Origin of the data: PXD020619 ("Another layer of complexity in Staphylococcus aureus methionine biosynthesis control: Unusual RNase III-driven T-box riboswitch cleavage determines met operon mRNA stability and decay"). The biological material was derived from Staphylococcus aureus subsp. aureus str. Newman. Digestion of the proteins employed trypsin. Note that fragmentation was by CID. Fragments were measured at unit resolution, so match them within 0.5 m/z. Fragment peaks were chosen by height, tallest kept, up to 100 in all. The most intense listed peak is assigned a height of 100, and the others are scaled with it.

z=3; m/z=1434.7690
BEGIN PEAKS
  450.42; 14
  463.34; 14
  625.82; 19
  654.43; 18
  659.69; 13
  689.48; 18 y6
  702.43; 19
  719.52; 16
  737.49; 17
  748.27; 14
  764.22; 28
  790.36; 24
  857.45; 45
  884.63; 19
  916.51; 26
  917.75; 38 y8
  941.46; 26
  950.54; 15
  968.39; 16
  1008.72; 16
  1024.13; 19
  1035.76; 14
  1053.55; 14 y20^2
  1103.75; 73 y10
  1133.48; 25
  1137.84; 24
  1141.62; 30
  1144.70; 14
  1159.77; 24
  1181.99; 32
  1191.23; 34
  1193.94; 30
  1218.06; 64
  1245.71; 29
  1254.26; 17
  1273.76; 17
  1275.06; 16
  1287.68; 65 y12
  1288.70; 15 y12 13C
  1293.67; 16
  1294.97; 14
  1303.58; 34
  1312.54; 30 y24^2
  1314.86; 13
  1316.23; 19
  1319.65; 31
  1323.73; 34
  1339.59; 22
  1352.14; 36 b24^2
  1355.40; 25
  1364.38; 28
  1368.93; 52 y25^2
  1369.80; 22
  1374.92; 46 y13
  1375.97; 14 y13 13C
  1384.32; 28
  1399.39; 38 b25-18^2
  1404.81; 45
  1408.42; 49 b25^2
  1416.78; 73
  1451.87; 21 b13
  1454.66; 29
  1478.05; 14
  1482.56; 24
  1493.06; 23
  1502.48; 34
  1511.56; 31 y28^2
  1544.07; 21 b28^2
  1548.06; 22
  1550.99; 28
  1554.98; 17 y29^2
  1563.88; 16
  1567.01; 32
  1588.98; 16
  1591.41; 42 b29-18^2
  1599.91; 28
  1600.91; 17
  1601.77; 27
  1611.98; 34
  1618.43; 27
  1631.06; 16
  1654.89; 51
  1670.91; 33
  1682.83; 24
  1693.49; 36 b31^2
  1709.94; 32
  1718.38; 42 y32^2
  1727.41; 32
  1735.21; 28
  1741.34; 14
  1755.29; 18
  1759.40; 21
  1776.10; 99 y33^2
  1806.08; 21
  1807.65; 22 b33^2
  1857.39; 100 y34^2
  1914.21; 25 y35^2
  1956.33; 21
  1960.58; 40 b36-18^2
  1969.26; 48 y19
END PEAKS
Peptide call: EFQALYDAQQSGLDIQDQFK[Label:13C(6)15N(2)]PIGTLLSALSVDINPIPIK[Label:13C(6)15N(2)], almost certain
Calculated mass: 4301.2806 Da
Precursor mass error: +1.1 ppm
Intensity explained: 36%
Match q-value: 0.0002
Protein match: 4-hydroxy-tetrahydrodipicolinate synthase (dapA, A6QGU6)
Position in protein: 216-254
Protein's organism: Staphylococcus aureus
Precursor neutral mass: 4301.285 Da
Residues the ladder does not order: E1-A4, A8-Q10, G12-L13, Q16-F19, P21-T24, S30-V31, D32-I33, N34-K39